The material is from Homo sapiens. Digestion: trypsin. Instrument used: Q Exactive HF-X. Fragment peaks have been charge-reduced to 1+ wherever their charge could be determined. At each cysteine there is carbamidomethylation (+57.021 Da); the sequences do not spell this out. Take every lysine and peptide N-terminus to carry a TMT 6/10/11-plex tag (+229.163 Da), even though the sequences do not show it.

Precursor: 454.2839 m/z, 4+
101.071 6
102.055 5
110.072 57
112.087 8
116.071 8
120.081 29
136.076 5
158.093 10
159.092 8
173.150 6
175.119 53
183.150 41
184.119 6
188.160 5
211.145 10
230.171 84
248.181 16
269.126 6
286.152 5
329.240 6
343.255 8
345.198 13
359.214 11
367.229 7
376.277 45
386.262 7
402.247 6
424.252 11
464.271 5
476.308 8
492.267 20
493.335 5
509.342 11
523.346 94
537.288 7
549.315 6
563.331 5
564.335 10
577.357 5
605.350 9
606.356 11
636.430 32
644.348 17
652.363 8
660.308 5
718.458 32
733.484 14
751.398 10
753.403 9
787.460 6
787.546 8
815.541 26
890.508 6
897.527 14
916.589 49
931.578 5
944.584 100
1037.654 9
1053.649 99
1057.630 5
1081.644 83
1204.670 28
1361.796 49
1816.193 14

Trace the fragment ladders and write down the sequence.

In neutral form, the 4+ precursor at m/z 454.2839 has a mass of 1813.106 Da.

y series, read from the C-terminus, beginning at water plus a proton (19.018):
y1 376.277: +357.259 = K(+229.16)
y2 523.346: +147.069 = F
y3 636.430: +113.084 = L/I
y4 733.484: +97.054 = P
Step from the last y ion to MH+: 1080.63 = a gap, not read here

b ions: N-terminus first, starting mass one proton (1.007):
b1 359.214: +358.207 = E with the terminal +229.16
b3 815.541: +456.327 = a mass that would fit K(+229.16) + V
b4 944.584: +129.043 = E
b5 1081.644: +137.060 = H

What the steps support is E<gap 456.327>EHPLFK; they leave the rest open. L stands for leucine or isoleucine, which have the same mass.

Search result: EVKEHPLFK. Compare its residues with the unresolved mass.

VK[+229.1629] weighs 456.326, for the gap of 456.327.
Peptide mass: 1813.107 Da (calculated).

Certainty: 99%
Fragment matches: b4+ = 944.584, a5+ = 1053.649, y2+ = 523.346, tag ion = 230.171, b5+ = 1081.644, imm(H) = 110.072, a4+ = 916.589, y1+ = 376.277, y3+ = 636.430, imm(F) = 120.081, b3+ = 815.541, y4+ = 733.484, b1+ = 359.214, a3+ = 787.546, imm(E) = 102.055